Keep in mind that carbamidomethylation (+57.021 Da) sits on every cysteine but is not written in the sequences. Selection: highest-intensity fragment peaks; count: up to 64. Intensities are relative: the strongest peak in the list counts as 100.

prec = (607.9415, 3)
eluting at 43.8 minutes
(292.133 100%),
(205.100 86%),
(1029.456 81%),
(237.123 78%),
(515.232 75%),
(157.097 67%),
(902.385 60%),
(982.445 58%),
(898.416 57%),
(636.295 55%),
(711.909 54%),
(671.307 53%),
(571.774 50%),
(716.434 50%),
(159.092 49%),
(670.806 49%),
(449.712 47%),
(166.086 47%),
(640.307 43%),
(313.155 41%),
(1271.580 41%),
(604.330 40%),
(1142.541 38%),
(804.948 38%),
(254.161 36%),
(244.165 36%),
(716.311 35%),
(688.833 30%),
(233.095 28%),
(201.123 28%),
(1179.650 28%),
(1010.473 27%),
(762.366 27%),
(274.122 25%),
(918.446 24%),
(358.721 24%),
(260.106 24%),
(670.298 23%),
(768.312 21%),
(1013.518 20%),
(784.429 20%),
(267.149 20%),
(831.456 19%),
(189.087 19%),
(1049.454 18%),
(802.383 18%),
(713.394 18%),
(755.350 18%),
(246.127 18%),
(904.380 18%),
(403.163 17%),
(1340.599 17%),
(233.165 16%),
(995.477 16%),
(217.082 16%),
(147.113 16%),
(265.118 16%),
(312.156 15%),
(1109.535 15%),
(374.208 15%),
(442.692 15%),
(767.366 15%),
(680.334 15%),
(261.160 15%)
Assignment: RPHETGGYMLECVCL
Estimated confidence: firm, 99%
Modifications: only the fixed ones
Calculated mass: 1820.8008 Da
Precursor error: +1.0 ppm
Precursor neutral mass: 1820.803 Da
Residues the ladder does not order: R1-P2, H3-Y8, C14-L15
Fragment matches: y2 (292.133); b2 (254.161); b8 (898.416); b8^2+ (449.712); b9 (1029.456); b9^2+ (515.232); b10 (1142.541); b10^2+ (571.774); b11 (1271.580); b11^2+ (636.295); b12^2+ (716.311); y2-H2O (274.122); LEC internal (403.163)

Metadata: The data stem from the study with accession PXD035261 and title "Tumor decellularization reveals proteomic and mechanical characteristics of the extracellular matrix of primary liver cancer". The biological source of the sample is Homo sapiens. Enzyme: trypsin. Instrument: Orbitrap Fusion Lumos; fragmentation: HCD.